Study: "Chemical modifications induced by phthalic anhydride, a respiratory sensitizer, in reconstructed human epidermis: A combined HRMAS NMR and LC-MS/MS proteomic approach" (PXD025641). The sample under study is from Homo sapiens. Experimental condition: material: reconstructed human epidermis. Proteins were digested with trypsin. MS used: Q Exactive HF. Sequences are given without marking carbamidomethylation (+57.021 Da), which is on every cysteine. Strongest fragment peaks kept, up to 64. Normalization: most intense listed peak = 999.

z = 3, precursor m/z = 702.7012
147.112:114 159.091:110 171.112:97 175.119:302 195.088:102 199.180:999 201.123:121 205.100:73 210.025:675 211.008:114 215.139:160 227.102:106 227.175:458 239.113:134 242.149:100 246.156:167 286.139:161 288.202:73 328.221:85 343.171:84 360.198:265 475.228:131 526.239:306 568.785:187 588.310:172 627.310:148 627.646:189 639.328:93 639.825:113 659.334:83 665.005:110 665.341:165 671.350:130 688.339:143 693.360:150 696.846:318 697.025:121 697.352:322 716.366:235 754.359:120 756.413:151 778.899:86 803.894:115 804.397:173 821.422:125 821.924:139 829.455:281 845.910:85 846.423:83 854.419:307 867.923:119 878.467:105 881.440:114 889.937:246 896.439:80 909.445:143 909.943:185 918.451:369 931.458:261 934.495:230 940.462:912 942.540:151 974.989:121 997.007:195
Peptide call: not identified